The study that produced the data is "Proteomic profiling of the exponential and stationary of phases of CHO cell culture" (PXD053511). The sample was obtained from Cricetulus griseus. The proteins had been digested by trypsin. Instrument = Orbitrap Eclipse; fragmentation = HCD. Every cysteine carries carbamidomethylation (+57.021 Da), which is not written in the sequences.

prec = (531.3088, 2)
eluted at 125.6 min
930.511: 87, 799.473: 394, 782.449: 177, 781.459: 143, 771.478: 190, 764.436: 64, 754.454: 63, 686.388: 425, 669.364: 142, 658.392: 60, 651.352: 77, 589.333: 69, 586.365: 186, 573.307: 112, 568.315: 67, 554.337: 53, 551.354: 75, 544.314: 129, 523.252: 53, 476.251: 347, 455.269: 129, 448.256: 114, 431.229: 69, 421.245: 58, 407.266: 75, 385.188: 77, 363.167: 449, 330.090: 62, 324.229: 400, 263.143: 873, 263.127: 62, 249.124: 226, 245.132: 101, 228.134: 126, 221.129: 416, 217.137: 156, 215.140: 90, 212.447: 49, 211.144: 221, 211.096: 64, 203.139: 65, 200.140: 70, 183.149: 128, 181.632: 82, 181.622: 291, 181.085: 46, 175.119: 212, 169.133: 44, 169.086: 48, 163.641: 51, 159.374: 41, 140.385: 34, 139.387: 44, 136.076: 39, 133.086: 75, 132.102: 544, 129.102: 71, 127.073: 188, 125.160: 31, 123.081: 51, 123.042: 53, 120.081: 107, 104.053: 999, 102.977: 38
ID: TFNLPLLML, near certain
Chemical formula: C51H84N10O12S
Calculated monoisotopic mass: 1060.5991 Da
Precursor mass error: +3.7 ppm
Share of listed intensity explained: 71%
Peptide ends: one end was not made by the enzyme
Residues the ladder does not order: T1-F2
Labelled peaks: 104.053 immonium M; 263.143 y2; 132.102 y1; 363.167 b3; 686.388 b6; 221.129 a2; 324.229 int. LPL; 799.473 b7; 476.251 b4; 249.124 b2; 211.144 int. LP; 771.478 a7; 586.365 y5; 782.449 b7-NH3; 781.459 b7-H2O; 669.364 b6-NH3; 455.269 int. PLLM; 183.149 int. LP-CO; 228.134 int. NL; 448.256 a4; 573.307 b5; 120.081 immonium F; 245.132 y2-H2O; 930.511 b8; 200.140 int. NL-CO; 658.392 a6